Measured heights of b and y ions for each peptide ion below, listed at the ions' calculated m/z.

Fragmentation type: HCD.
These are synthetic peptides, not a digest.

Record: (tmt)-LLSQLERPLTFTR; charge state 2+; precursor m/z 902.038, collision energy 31
175.119(92.0) [y1]
276.167(13.0) [y2]
343.254(50.0) [b1]
423.235(9.0) [y3]
445.764(7.0) [y7(2+)]
456.338(37.0) [b2]
524.283(8.0) [y4]
535.332(4.0) [b7(2+)]
543.370(17.0) [b3]
630.857(8.0) [y10(2+)]
640.400(7.0) [b9(2+)]
671.429(16.0) [b4]
674.373(10.0) [y11(2+)]
730.915(12.0) [y12(2+)]
734.420(82.0) [y6]
764.458(9.0) [b11(2+)]
784.513(20.0) [b5]
814.982(34.0) [b12(2+)]
890.521(86.0) [y7]
913.556(100.0) [b6]
1019.563(4.0) [y8]
1069.657(49.0) [b7]
1132.647(9.0) [y9]
1260.706(5.0) [y10]
1279.794(7.0) [b9]
1347.738(7.0) [y11]
1380.841(6.0) [b10]
1460.822(10.0) [y12]
1527.910(5.0) [b11]
1628.957(46.0) [b12]

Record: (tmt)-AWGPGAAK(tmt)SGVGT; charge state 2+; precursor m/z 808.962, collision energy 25
301.207(77.0) [b1]
420.209(3.0) [y5]
487.287(63.0) [b2]
537.311(9.0) [y10(2+)]
544.308(49.0) [b3]
565.822(4.0) [y11(2+)]
599.361(35.0) [b8(2+)]
642.877(27.0) [b9(2+)]
658.862(23.0) [y12(2+)]
671.388(23.0) [b10(2+)]
720.922(100.0) [b11(2+)]
749.433(39.0) [b12(2+)]
769.419(11.0) [b6]
840.457(9.0) [b7]
848.504(14.0) [y7]
919.541(5.0) [y8]
1073.615(25.0) [y10]
1130.637(30.0) [y11]
1316.716(17.0) [y12]

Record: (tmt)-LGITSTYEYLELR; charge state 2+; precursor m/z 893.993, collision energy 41
175.119(90.0) [y1]
288.203(100.0) [y2]
343.254(50.0) [b1]
400.276(82.0) [b2]
417.246(8.0) [y3]
513.360(39.0) [b3]
530.330(9.0) [y4]
614.407(24.0) [b4]
693.393(43.0) [y5]
701.440(21.0) [b5]
802.487(37.0) [b6]
822.436(6.0) [y6]
965.551(19.0) [b7]
985.499(9.0) [y7]
1086.547(6.0) [y8]
1094.593(49.0) [b8]
1173.579(12.0) [y9]
1257.656(13.0) [b9]
1274.626(15.0) [y10]
1370.740(3.0) [b10]
1387.710(4.0) [y11]
1444.732(18.0) [y12]
1499.783(2.0) [b11]

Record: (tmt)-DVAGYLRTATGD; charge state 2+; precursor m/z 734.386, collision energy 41
134.045(6.0) [y1]
191.066(10.0) [y2]
345.197(100.0) [b1]
444.266(28.0) [b2]
502.790(17.0) [b7(2+)]
515.303(26.0) [b3]
553.314(4.0) [b8(2+)]
572.324(62.0) [b4]
620.300(6.0) [y6]
667.867(9.0) [b11(2+)]
733.384(7.0) [y7]
735.387(82.0) [b5]
848.472(25.0) [b6]
953.469(17.0) [y9]
1024.506(26.0) [y10]
1123.574(53.0) [y11]

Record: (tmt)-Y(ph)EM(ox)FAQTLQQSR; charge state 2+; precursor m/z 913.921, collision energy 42
175.119(100.0) [y1]
262.151(48.0) [y2]
390.210(29.0) [y3]
473.200(94.0) [b1]
518.268(29.0) [y4]
602.242(85.0) [b2]
631.352(43.0) [y5]
732.400(21.0) [y6]
749.278(15.0) [b3]
860.458(16.0) [y7]
896.346(8.0) [b4]
931.496(31.0) [y8]
967.383(8.0) [b5]
1078.564(28.0) [y9]

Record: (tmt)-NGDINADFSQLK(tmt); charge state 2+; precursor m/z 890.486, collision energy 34
344.213(24.0) [b1]
376.276(56.0) [y1]
401.235(8.0) [b2]
489.360(27.0) [y2]
516.262(100.0) [b3]
617.418(12.0) [y3]
629.346(18.0) [b4]
704.450(16.0) [y4]
743.389(21.0) [b5]
814.426(14.0) [b6]
851.519(49.0) [y5]
929.453(59.0) [b7]
966.546(14.0) [y6]
1037.583(11.0) [y7]
1076.521(8.0) [b8]
1151.626(16.0) [y8]
1163.553(11.0) [b9]
1264.710(21.0) [y9]
1291.612(11.0) [b10]
1404.696(10.0) [b11]
1436.758(9.0) [y11]

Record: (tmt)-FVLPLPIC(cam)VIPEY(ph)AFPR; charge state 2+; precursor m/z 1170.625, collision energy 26
175.119(2.0) [y1]
272.172(9.0) [y2]
377.239(20.0) [b1]
419.240(3.0) [y3]
476.307(46.0) [b2]
490.277(2.0) [y4]
589.391(100.0) [b3]
686.444(5.0) [b4]
733.307(5.0) [y5]
771.365(2.0) [y12(2+)]
799.528(37.0) [b5]
876.433(2.0) [y14(2+)]
932.975(3.0) [y15(2+)]
959.402(26.0) [y7]
1009.665(5.0) [b7]
1072.486(6.0) [y8]
1268.764(4.0) [b9]
1331.585(3.0) [y10]
1381.848(11.0) [b10]
1541.722(15.0) [y12]
1751.859(17.0) [y14]
1864.943(3.0) [y15]
1964.011(1.0) [y16]

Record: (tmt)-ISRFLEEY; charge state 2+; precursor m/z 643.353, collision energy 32
182.081(27.0) [y1]
311.124(4.0) [y2]
343.254(13.0) [b1]
367.232(7.0) [b4(2+)]
423.774(9.0) [b5(2+)]
430.286(4.0) [b2]
440.166(2.0) [y3]
488.295(64.0) [b6(2+)]
552.816(100.0) [b7(2+)]
586.387(19.0) [b3]
700.319(1.0) [y5]
733.456(1.0) [b4]
846.540(3.0) [b5]
856.420(3.0) [y6]
943.452(23.0) [y7]
975.582(8.0) [b6]
1104.625(5.0) [b7]

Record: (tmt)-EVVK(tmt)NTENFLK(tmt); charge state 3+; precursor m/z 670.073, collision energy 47
359.213(100.0) [b1]
376.276(64.0) [y1]
457.807(9.0) [b4(2+)]
458.281(68.0) [b2]
489.360(25.0) [y2]
514.829(9.0) [b5(2+)]
557.350(35.0) [b3]
565.353(5.0) [b6(2+)]
629.874(13.0) [b7(2+)]
636.428(14.0) [y3]
686.895(18.0) [b8(2+)]
750.471(11.0) [y4]
879.514(5.0) [y5]
914.608(3.0) [b4]
980.561(4.0) [y6]
1028.651(3.0) [b5]
1094.604(4.0) [y7]

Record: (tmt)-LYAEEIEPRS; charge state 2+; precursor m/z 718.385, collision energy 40
262.151(2.0) [y2]
343.254(38.0) [b1]
359.204(100.0) [y3]
488.246(2.0) [y4]
506.318(20.0) [b2]
577.355(17.0) [b3]
601.330(10.0) [y5]
665.864(1.0) [b9(2+)]
706.397(25.0) [b4]
730.373(7.0) [y6]
835.440(42.0) [b5]
859.416(2.0) [y7]
930.453(4.0) [y8]
948.524(9.0) [b6]
1077.567(7.0) [b7]
1093.516(7.0) [y9]

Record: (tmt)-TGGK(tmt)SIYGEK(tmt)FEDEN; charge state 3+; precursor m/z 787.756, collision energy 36
133.061(17.2) [y1]
331.218(44.8) [b1]
388.239(20.7) [b2]
401.763(37.9) [b4(2+)]
445.279(86.2) [b5(2+)]
501.821(100.0) [b6(2+)]
583.353(68.9) [b7(2+)]
611.863(31.0) [b8(2+)]
676.385(55.2) [b9(2+)]
802.519(10.3) [b4]
855.014(10.3) [b10(2+)]
889.551(10.3) [b5]
987.515(6.9) [y13(2+)]
1002.635(17.2) [b6]
1010.499(20.7) [y6]
1016.025(13.8) [y14(2+)]
1050.583(6.9) [b13(2+)]
1139.542(10.3) [y7]
1165.698(10.3) [b7]
1196.563(24.1) [y8]
1359.627(20.7) [y9]

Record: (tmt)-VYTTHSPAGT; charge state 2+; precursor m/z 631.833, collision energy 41
120.066(2.0) [y1]
177.087(3.0) [y2]
248.124(3.0) [y3]
329.239(39.0) [b1]
345.177(25.0) [y4]
416.232(12.0) [b5(2+)]
432.209(4.0) [y5]
459.748(21.0) [b6(2+)]
492.302(35.0) [b2]
508.274(9.0) [b7(2+)]
543.793(1.0) [b8(2+)]
593.350(59.0) [b3]
694.397(100.0) [b4]
831.456(16.0) [b5]
918.488(5.0) [b6]

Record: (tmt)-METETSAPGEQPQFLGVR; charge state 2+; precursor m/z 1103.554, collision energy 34
175.119(21.0) [y1]
331.209(11.0) [y3]
361.211(34.0) [b1]
444.293(10.0) [y4]
490.253(46.0) [b2]
720.344(42.0) [b4]
816.473(39.0) [y7]
821.391(29.0) [b5]
908.423(48.0) [b6]
944.531(29.0) [y8]
979.460(77.0) [b7]
1073.574(5.0) [y9]
1076.513(3.0) [b8]
1130.595(9.0) [y10]
1133.535(3.0) [b9]
1227.648(100.0) [y11]
1262.577(18.0) [b10]
1298.685(21.0) [y12]
1385.717(24.0) [y13]
1390.636(23.0) [b11]
1486.765(23.0) [y14]
1615.807(8.0) [y15]
1716.855(8.0) [y16]
1845.898(5.0) [y17]